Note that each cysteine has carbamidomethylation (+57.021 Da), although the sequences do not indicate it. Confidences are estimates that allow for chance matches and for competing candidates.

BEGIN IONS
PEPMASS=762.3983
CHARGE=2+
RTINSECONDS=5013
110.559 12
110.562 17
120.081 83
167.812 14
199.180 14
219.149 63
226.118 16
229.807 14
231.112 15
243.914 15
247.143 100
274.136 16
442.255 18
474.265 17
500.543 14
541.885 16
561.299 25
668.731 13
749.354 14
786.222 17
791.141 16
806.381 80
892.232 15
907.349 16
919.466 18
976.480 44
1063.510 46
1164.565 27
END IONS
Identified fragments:
mz,ion
474.265,y_5
561.299,y_6 +S
749.354,y_8 +GM
806.381,y_9 +G
919.466,y_10 +L
976.480,y_11 +G
1063.510,y_12 +S
1164.565,y_13 +T
247.143,b_2 +VF
219.149,a_2
120.081,imm. F
Best candidate: VFLTSGLGGMSGAQAK (0.99)
Mods: none
Formula: C66H110N18O21S
Calculated monoisotopic mass: 1522.7814 Da
Precursor error: +0.4 ppm
Backbone bonds with an ion: 9 of 15
Source protein: Urocanate hydratase (UROC1, A0A671W113)
Protein's organism: Sparus aurata
Measured neutral mass: 1522.782 Da

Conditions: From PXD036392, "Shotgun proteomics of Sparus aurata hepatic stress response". The origin of the sample is Sparus aurata. The sample: material: liver; trial: net handling; time: 45 days. The protein sample was treated with trypsin for digestion. What were the spectra measured on? Q Exactive.